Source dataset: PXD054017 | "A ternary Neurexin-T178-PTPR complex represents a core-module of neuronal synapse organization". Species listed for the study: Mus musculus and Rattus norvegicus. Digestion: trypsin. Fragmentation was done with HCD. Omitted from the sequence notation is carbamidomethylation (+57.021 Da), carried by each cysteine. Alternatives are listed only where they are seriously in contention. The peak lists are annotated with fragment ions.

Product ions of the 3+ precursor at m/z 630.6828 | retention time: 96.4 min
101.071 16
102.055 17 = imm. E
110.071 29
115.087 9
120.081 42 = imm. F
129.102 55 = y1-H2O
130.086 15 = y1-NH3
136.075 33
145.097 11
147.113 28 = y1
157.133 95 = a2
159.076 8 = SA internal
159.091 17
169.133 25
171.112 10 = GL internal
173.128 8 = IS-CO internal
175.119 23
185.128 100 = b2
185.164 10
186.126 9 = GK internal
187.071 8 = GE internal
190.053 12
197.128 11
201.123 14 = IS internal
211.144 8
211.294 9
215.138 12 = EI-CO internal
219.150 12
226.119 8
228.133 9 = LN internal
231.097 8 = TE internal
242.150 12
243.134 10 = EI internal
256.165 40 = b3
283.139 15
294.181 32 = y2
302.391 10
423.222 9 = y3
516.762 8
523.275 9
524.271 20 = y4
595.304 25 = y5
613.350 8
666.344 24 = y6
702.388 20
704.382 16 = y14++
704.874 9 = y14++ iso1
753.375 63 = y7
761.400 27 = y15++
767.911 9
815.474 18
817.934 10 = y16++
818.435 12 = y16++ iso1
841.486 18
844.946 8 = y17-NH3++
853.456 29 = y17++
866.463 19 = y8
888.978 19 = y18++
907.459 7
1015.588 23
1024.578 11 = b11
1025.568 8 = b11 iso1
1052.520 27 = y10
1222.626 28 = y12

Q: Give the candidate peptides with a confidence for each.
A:
- LAALNGKGLGEISAATEFK	99%